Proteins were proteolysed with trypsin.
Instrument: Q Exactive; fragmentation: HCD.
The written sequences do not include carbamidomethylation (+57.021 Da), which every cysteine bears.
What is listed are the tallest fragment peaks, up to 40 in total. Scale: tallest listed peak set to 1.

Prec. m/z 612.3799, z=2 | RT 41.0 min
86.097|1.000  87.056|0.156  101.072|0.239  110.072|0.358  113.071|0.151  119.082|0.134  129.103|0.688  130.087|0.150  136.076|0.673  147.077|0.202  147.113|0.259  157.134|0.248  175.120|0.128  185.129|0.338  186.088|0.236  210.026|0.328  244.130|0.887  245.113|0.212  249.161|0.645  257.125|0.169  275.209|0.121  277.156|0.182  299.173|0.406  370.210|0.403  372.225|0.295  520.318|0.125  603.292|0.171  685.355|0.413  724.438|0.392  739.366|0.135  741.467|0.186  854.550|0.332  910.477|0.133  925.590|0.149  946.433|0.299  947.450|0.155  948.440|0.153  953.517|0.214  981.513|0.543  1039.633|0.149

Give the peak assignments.
L/I immonium = 86.097, y1-H2O = 129.103, b3 = 299.173, b4 = 370.210, y7-NH3 = 724.438, b2 = 185.129, y8 = 854.550, y1 = 147.113, a2 = 157.134, Q immonium = 101.072, y7 = 741.467, internal-ANA = 257.125, N immonium = 87.056, y1-NH3 = 130.087, y10 = 1039.633, y9 = 925.590, y10++ = 520.318, y2 = 275.209

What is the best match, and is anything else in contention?
LANAIQPGAIKK
Certainty: near certain, 99%

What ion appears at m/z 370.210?
m/z: 370.210 | Ion: b4 | Description: the first 4 residues (LANA), charge 1+